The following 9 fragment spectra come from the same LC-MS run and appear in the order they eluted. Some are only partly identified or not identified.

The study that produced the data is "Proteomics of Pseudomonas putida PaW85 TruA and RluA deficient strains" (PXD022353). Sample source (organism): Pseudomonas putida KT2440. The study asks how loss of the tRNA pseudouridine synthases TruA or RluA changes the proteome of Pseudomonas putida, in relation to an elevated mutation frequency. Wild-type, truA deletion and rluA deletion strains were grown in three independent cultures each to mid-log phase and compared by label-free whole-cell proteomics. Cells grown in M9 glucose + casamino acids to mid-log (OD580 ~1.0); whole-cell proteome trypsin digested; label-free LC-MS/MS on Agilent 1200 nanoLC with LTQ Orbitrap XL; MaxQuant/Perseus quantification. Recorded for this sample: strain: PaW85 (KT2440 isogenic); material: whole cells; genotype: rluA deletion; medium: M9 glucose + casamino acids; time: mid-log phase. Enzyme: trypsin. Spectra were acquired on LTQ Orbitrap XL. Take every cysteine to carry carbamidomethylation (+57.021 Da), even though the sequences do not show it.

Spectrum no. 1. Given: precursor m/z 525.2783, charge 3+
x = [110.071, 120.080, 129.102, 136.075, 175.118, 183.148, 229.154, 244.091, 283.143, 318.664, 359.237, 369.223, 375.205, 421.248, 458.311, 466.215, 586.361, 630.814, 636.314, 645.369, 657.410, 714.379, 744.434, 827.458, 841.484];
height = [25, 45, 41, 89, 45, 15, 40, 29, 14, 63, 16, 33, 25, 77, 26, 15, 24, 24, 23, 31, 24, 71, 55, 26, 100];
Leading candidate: VDDTSLTPSAQVLAR as its M+1 isotope
P(correct): 0.99
Elemental formula: C66H113N19O25 | Protein match: Glutamate--cysteine ligase (gshA, Q88R90) | Measured neutral mass: 1572.813 Da (M+1 peak) | Residues the ladder does not order: V1-T7, L13-A14
Annotation: y1 at 175.118, y3 at 359.237, y4 at 458.311, y5 at 586.361, y6 at 657.410, y7 at 744.434, y8 at 841.484, y8^2 at 421.248

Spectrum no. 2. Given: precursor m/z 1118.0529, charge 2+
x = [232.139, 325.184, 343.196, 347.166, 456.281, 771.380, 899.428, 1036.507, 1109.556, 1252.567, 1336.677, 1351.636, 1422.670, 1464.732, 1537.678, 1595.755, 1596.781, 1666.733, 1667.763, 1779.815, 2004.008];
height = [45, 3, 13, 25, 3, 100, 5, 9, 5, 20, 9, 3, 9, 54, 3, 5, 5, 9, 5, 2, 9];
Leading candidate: LTQILEDAVSEHQPPMVN[+0.9840]GR
P(correct): 0.99
Elemental formula: C95H155N27O33S | Protein match: GTPase Der (der, Q88PJ3) | Measured neutral mass: 2234.091 Da | Residues the ladder does not order: L1-Q3, S10-E11, P14-V17, G19-R20
Annotation: y2 at 232.139, y3 at 347.166, y7 at 771.380, y8 at 899.428, y9 at 1036.507, y11 at 1252.567, y12 at 1351.636, y13 at 1422.670, y14 at 1537.678, y15 at 1666.733, y16 at 1779.815, b3 at 343.196, b4 at 456.281, b12 at 1336.677, b13 at 1464.732, b3-18 at 325.184, precursor-17^2 at 1109.556

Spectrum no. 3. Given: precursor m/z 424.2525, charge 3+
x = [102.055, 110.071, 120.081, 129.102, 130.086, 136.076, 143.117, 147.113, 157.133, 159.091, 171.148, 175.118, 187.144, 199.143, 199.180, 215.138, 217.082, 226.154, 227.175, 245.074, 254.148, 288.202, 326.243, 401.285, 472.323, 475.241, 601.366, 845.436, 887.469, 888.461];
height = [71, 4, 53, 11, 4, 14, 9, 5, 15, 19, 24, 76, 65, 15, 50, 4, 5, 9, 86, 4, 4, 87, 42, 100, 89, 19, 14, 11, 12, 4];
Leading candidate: LLVVEDEALLR as its M+1 isotope
P(correct): 0.99
Elemental formula: C57H100N14O18 | Protein match: Two component system DNA-binding transcriptional dual regulator (phoP, Q88NM1) | Measured neutral mass: 1269.736 Da (M+1 peak) | Residues the ladder does not order: E5-D6
Annotation: y1 at 175.118, y2 at 288.202, y3 at 401.285, y4 at 472.323, y5 at 601.366, y7 at 845.436, b2 at 227.175, b3 at 326.243, a2 at 199.180, int VV-28 at 171.148, int VV at 199.143, int ED-28 at 217.082, int ED at 245.074, E immonium at 102.055

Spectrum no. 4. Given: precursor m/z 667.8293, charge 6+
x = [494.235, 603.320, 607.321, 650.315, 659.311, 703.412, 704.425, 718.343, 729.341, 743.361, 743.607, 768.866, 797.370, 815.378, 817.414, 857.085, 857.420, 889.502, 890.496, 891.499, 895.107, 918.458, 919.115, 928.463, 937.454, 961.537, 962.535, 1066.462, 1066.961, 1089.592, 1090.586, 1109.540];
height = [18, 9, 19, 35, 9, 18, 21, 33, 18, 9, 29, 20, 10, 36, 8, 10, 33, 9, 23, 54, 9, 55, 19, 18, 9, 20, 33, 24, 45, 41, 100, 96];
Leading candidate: GWFHSSLLTGCAIDNHAPYRELLTHGFTVDENGRK as its M+3 isotope
P(correct): 0.55
Measured neutral mass: 4000.932 Da (M+3 peak)
Annotation: y5 at 603.320, y6 at 718.343, y7 at 817.414, y8 at 918.458, y22^3 at 857.085, b7 at 815.378, b8 at 928.463, b12^2 at 659.311, b7-18 at 797.370, y22^3 M+1 at 857.420

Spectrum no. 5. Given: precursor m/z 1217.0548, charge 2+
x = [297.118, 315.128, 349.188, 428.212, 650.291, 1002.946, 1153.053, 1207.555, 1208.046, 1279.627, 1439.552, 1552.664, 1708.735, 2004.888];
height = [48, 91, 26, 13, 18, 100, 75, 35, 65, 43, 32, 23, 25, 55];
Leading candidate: EANLPQAGVLHCFTEDWDMAK as its M+1 isotope
P(correct): 0.85
Elemental formula: C106H158N28O34S2 | Protein match: tRNA D-aminoacylase (ycfH, Q88LG6) | Measured neutral mass: 2432.095 Da (M+1 peak) | Residues the ladder does not order: E1-N3, P5-A7, G8-V9, H11-D16, W17-D18, M19-K21
Annotation: y3 at 349.188, y5 at 650.291, y11 at 1439.552, y12 at 1552.664, y14 at 1708.735, y17 at 2004.888, y17^2 at 1002.946, b3 at 315.128, b4 at 428.212, b3-18 at 297.118, precursor-18^2 at 1207.555, precursor-17^2 at 1208.046

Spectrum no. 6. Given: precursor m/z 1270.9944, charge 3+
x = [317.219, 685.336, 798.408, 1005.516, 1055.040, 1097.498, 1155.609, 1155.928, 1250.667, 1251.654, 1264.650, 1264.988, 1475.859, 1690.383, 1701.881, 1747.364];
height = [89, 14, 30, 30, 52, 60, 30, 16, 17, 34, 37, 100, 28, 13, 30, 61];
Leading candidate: LYRHDIMGSIAHATMLAQVGVLSDAERDTIIDGLK as its M+1 isotope
P(correct): 0.60
Measured neutral mass: 3809.961 Da (M+1 peak)
Annotation: y3 at 317.219, y16 at 1701.881, b5 at 685.336, b18^2 at 1005.516, b19^2 at 1055.040, b32^2 at 1747.364, precursor-18^3 at 1264.650, precursor-17^3 at 1264.988

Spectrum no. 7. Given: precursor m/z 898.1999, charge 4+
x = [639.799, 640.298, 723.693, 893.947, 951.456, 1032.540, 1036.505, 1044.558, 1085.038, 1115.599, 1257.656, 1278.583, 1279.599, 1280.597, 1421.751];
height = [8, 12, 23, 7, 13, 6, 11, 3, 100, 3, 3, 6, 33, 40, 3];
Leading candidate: MPILTFIDTPGAYPGIDAEERNQSEAIAWNLR as its M+1 isotope
P(correct): 0.60
Measured neutral mass: 3588.770 Da (M+1 peak)
Annotation: y15^2 at 893.947, y16^2 at 951.456, y18^2 at 1036.505, y19^2 at 1085.038, y19^3 at 723.693, b9 at 1032.540, b12 at 1257.656

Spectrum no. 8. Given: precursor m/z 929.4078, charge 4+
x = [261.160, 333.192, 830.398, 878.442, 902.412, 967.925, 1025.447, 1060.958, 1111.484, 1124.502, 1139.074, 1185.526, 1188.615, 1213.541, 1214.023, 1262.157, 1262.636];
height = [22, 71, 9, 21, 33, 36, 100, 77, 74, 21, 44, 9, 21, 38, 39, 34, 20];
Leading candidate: LSESFSNLMDYGFTADMEENLDDVAQGERDWK as its M+2 isotope
P(correct): 0.90
Elemental formula: C159H234N40O59S2 | Protein match: DNA topoisomerase 1 (topA, Q88KZ9) | Measured neutral mass: 3713.602 Da (M+2 peak) | Residues the ladder does not order: L1-L8, M9-D10, G12-F13, E18-D30, W31-K32
Annotation: y2 at 333.192, y15^2 at 902.412, y16^2 at 967.925, y17^2 at 1025.447, y18^2 at 1060.958, y19^2 at 1111.484, y21^2 at 1213.541, b8 at 878.442, b10 at 1124.502

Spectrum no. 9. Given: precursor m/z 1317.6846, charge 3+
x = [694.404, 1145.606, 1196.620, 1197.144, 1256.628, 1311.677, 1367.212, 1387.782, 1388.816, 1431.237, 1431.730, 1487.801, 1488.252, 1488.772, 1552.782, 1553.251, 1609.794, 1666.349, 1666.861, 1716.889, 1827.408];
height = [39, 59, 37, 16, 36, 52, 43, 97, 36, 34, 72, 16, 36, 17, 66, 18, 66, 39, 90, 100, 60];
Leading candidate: LAIGYTLDELQNDITGGRTPASFEPSIDYVVTKLPR as its M+1 isotope
P(correct): 0.35
Other possibilities: LAIGYTLDELQ[+0.9840]NDITGGRTPASFEPSIDYVVTKLPR, probability 0.20; LAIGYTLDELQN[+0.9840]DITGGRTPASFEPSIDYVVTKLPR, probability 0.10
Measured neutral mass: 3950.032 Da (M+1 peak)
Annotation, taking the likeliest candidate: y12 at 1387.782, y12^2 at 694.404, y21^2 at 1145.606, y25^2 at 1367.212, y26^2 at 1431.237, y27^2 at 1487.801, y29^2 at 1609.794, y30^2 at 1666.349, y31^2 at 1716.889, b28^2 at 1488.252, precursor-17^3 at 1311.677, y26^2 M+1 at 1431.730, y30^2 M+1 at 1666.861